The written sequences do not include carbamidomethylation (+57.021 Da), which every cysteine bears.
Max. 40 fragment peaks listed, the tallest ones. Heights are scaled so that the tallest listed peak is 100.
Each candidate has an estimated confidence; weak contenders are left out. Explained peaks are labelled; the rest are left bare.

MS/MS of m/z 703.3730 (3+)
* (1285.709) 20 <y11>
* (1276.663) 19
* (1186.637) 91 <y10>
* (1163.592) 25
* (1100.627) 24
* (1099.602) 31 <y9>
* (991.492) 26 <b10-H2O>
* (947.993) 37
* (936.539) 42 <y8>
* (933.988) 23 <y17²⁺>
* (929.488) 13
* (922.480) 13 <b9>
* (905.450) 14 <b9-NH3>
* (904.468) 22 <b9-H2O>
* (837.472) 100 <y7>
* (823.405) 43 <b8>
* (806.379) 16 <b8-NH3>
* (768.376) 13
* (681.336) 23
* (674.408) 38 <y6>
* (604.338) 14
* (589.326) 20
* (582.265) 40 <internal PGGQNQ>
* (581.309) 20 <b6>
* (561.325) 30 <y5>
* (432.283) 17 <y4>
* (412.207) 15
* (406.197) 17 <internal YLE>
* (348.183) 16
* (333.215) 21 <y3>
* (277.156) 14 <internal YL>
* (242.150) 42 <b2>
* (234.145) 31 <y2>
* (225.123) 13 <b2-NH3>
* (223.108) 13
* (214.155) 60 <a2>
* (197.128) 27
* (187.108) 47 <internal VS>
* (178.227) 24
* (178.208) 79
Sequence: QLPGGQNQVSYVYLEVVSK
Match confidence: 99%
Alternatives: -
Modifications: none
Chemical formula: C95H150N24O30
Calculated mass: 2107.0950 Da
Error: +1.0 ppm
Bonds covered: 12 of 18
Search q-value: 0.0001
Protein: Complement C5 (C5, F7GHV1)
Protein positions: 91-109
Taxon: Macaca mulatta
Order not shown by the fragments: Q1-L2, P3-Q6, N7-Q8, S18-K19

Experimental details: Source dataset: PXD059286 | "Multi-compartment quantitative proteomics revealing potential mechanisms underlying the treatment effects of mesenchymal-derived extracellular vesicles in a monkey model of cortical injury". The specimen is from Macaca mulatta. Experimental condition: material: depleted plasma; health: cortical injury of primary motor cortex; time: 14 days after injury (before second infusion). The proteins underwent trypsin digestion. Recorded with HCD fragmentation (instrument: Orbitrap Fusion Lumos).